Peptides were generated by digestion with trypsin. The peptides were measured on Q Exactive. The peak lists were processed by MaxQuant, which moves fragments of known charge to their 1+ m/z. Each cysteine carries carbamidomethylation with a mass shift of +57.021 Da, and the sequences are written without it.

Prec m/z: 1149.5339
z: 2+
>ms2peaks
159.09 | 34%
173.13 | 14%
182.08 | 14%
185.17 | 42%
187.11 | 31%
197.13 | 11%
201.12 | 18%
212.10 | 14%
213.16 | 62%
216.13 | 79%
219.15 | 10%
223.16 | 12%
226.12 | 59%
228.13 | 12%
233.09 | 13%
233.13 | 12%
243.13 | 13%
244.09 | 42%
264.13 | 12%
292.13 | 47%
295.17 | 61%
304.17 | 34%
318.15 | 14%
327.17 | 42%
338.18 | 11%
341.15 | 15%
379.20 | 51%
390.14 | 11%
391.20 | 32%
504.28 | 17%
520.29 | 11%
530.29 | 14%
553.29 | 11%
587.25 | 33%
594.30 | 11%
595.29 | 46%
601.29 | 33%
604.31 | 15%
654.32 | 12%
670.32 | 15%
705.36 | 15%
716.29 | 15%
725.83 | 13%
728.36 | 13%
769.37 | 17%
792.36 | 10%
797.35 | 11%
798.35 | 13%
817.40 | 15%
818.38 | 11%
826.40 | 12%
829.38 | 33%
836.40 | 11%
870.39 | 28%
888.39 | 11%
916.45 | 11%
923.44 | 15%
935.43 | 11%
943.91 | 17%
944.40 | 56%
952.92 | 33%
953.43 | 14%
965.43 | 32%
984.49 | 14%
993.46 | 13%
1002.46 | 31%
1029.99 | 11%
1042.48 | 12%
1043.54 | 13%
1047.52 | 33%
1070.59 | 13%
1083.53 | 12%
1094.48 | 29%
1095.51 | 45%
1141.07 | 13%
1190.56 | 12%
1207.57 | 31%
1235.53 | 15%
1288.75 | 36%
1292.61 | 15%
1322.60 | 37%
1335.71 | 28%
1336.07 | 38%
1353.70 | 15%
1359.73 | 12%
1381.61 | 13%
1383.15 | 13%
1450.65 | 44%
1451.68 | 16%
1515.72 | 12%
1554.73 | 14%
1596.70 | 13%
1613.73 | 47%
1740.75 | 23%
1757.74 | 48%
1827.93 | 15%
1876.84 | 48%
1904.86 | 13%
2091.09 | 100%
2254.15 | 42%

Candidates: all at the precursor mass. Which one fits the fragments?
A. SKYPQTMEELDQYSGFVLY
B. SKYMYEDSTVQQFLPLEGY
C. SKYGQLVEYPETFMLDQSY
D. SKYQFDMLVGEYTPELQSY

The answer is A. b and y ions matched: 18 for A, 3 for B, 3 for C and 4 for D.

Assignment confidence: 99%
Marked peaks:
m/z 182.08: y1
m/z 216.13: b2
m/z 292.13: int(SGF)
m/z 295.17: y2
m/z 304.17: int(GFV)
m/z 327.17: int(PQT)
m/z 379.20: b3
m/z 390.14: int(MEE)
m/z 391.20: int(SGFV)
m/z 587.25: int(PQTME)
m/z 604.31: b5
m/z 705.36: b6
m/z 716.29: int(PQTMEE)
m/z 725.83: b12(2+)
m/z 798.35: b13-H2O(2+)
m/z 818.38: b7-H2O
m/z 836.40: b7
m/z 870.39: b15-H2O(2+)
m/z 943.91: b16-H2O(2+)
m/z 944.40: b16-NH3(2+)
m/z 952.92: b16(2+)
m/z 965.43: b8
m/z 993.46: b17-H2O(2+)
m/z 1002.46: b17(2+)
m/z 1094.48: b9
m/z 1190.56: b10-NH3
m/z 1207.57: b10
m/z 1322.60: b11
m/z 1450.65: b12
m/z 1596.70: b13-NH3
m/z 1613.73: b13
m/z 1740.75: b15-NH3
m/z 1757.74: b15
m/z 1876.84: a16
m/z 1904.86: b16